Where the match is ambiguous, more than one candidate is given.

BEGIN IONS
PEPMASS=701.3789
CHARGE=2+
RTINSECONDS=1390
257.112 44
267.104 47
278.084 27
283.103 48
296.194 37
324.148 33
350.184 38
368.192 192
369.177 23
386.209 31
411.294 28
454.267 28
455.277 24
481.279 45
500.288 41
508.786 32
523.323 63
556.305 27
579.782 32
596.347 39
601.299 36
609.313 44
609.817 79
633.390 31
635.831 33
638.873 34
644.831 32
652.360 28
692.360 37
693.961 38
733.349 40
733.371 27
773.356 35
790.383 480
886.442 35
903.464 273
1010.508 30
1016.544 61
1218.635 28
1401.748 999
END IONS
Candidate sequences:
1) IANSLLGSDNNKR | secure
Mods: none
Elemental formula: C57H100N20O21
Calculated monoisotopic mass: 1400.7372 Da
Error: +4.3 ppm
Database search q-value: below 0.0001
Order not shown by the fragments: N3-S4, S8-R13
Fragment annotation: b4-H2O at 368.192 | b4-NH3 at 369.177 | b4 at 386.209 | b5-H2O at 481.279 | y9^2+ at 508.786 | y11^2+ at 609.313 | y12-H2O^2+ at 635.831 | y12^2+ at 644.831 | b7-NH3 at 652.360 | precursor-H2O^2+ at 692.360 | y6 at 733.349 | y7-NH3 at 773.356 | y7 at 790.383 | y8-NH3 at 886.442 | y8 at 903.464 | y9 at 1016.544 | precursor at 1401.748

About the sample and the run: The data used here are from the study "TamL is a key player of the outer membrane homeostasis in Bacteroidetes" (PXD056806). Organism of origin: Flavobacterium johnsoniae. Protease: trypsin. MS/MS acquired on timsTOF Pro.